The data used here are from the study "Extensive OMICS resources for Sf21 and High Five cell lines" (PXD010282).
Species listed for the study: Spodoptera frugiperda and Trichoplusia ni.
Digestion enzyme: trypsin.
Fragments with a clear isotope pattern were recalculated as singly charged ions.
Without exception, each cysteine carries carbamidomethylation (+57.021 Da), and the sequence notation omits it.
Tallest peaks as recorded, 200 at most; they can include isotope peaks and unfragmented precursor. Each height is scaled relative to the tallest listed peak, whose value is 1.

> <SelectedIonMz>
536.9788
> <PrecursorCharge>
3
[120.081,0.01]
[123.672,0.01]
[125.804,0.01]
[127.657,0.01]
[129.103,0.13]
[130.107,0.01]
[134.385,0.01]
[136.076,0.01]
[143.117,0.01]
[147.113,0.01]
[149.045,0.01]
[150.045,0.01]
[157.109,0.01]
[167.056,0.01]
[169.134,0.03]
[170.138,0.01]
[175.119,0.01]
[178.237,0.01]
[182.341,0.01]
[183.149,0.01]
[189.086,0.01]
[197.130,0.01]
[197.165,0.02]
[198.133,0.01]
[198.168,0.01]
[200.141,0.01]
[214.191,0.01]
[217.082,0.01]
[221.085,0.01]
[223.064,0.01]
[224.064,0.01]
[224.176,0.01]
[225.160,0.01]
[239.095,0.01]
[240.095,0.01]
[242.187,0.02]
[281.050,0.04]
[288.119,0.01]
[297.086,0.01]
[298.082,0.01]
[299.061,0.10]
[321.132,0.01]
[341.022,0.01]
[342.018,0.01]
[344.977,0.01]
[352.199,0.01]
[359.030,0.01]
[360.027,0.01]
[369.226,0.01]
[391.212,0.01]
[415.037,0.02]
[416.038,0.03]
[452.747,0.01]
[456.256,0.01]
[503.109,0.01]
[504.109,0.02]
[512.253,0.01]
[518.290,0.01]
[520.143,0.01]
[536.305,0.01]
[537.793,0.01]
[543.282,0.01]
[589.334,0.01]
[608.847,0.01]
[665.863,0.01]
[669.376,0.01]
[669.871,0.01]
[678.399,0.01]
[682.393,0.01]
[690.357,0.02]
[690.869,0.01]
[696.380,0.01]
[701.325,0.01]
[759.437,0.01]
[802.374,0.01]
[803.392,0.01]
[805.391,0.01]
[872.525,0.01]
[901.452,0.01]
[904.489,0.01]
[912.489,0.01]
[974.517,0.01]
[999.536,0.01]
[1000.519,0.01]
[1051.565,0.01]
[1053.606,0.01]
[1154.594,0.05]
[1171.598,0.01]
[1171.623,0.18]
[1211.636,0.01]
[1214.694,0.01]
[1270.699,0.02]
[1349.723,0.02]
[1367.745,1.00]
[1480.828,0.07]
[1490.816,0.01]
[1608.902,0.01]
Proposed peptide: KIPVPLRDFSSPPR
P(correct): 90%
Error: -0.1 ppm
Explained intensity: 72%
Cleavages seen: 9 of 13
Measured neutral mass: 1607.915 Da
Order not shown by the fragments: P5-R7, F9-S10
Peak assignments:
175.119 → y1
369.226 → y3
456.256 → y4
690.357 → y6
805.391 → y7
1171.623 → y10
1270.699 → y11
1367.745 → y12
1480.828 → y13
242.187 → b2
157.109 → y1-H2O
352.199 → y3-NH3
1154.594 → y10-NH3
1349.723 → y12-H2O
224.176 → b2-H2O
225.160 → b2-NH3
214.191 → a2
169.134 → internal-PV-CO
197.130 → internal-PV
678.399 → internal-PVPLRD
120.081 → immonium F
170.138 → internal-PV-CO isotope
198.133 → internal-PV isotope